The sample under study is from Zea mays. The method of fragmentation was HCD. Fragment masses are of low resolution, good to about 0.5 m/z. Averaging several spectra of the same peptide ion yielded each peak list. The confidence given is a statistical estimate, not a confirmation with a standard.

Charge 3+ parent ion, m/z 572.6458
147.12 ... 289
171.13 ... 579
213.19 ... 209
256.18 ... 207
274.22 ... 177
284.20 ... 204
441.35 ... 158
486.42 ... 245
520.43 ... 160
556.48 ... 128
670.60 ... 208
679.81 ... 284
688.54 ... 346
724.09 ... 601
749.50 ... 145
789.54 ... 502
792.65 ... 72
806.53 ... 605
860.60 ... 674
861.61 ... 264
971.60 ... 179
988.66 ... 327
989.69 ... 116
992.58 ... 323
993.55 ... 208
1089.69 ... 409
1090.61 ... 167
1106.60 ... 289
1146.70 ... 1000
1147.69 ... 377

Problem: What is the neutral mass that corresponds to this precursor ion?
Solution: 1714.916 Da, found by subtracting 1.00728 from the m/z and multiplying the difference by 3.

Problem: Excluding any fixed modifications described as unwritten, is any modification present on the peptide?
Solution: No, there is none to report.

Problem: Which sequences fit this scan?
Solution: LGVNWGTQATHPLPPK (high)

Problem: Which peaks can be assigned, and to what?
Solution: 147.12 is y1; 171.13 is b2; 688.54 is y6 or b13++; 724.09 is y13++; 789.54 is y7; 860.60 is y8; 861.61 is y8 13C; 971.60 is y9-NH3; 988.66 is y9; 989.69 is y9 13C; 1089.69 is y10; 1090.61 is y10 13C; 1146.70 is y11; 1147.69 is y11 13C

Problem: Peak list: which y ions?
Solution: y1, y7, y8, y9, y10, y11 and y13.

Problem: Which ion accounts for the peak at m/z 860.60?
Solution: The m/z 860.60 peak is y8, meaning the last 8 residues (ATHPLPPK), charge 1+.

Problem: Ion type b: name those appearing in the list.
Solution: b2.